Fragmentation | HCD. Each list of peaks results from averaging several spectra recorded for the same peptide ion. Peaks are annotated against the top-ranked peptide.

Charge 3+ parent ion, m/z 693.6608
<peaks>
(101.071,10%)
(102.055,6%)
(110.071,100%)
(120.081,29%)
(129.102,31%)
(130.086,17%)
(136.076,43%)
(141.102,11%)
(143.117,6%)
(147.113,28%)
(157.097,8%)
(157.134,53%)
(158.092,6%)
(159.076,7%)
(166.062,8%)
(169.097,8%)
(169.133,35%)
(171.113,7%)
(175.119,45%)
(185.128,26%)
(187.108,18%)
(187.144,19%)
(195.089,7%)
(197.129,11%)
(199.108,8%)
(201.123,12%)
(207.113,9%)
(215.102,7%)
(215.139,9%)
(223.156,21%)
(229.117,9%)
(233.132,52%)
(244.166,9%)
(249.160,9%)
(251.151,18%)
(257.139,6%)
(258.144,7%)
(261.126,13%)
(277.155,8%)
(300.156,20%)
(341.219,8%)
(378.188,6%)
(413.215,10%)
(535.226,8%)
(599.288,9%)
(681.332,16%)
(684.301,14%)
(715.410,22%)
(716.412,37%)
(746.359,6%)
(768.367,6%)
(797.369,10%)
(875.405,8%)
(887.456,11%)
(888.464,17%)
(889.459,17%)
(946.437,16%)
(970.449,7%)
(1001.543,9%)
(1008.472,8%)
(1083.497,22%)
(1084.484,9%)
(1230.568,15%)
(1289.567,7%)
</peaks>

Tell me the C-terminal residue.
Arginine, symbol R.

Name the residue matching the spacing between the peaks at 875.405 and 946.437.
Taking the difference yields 71.032, in agreement with alanine (A), residue mass 71.037.

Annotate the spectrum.
| m/z | ion |
|---|---|
| 175.119 | y1 +R |
| 599.288 | y5 |
| 746.359 | y6 +F |
| 875.405 | y7 +E |
| 946.437 | y8 +A |
| 1083.497 | y9 +H |
| 1230.568 | y10 +F |
| 797.369 | y13(2+) +PEH |
| 185.128 | b2 +AL |
| 300.156 | b3 +D |
| 158.092 | y1-17 |
| 157.134 | a2 |
| 102.055 | imm. E |
| 110.071 | imm. H |
| 120.081 | imm. F |
| 1084.484 | y9 isotope |

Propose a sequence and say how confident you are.
ALDVSPEHFHAEFHETGR, 99%